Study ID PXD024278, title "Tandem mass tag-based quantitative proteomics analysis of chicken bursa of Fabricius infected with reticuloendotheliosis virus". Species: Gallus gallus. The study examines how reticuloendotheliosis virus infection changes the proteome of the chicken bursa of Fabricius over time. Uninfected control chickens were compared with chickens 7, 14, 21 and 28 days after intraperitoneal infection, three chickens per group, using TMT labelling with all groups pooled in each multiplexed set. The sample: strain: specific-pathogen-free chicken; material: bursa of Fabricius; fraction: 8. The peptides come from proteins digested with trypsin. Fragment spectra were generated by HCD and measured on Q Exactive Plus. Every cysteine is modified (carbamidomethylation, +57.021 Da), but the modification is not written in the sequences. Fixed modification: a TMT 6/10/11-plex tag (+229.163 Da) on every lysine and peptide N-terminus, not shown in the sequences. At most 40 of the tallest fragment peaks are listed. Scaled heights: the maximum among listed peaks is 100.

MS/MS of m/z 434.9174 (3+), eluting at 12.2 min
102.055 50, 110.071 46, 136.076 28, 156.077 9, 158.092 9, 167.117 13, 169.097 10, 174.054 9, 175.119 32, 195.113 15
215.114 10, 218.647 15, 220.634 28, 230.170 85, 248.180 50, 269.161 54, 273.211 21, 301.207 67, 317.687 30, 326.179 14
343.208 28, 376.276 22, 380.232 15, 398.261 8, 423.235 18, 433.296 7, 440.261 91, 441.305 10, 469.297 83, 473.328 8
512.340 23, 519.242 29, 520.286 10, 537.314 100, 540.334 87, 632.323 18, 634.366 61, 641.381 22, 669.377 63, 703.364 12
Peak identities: 175.119 y1; 343.208 y3; 440.261 y4; 220.634 y4 2+; 537.314 y5; 269.161 y5 2+; 634.366 y6; 317.687 y6 2+; 301.207 b1; 398.261 b2; 469.297 b3; 540.334 b4; 669.377 b5; 158.092 y1-NH3; 326.179 y3-NH3; 423.235 y4-NH3; 520.286 y5-NH3; 273.211 a1; 441.305 a3; 512.340 a4; 641.381 a5; 167.117 PP-CO internal; 169.097 PA internal; 195.113 PP internal; 102.055 immonium E; 230.170 whole tag
Matches: {"APAAEPPPPAR": "near certain, 99%"}
Elemental formula: C56[13C]4H96N15[15N]O16; Calculated mass: 1301.7295 Da; Precursor mass error: +0.7 ppm; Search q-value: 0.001; From protein: Sorting nexin (SNX18, E1C4N7); Taxon: Gallus gallus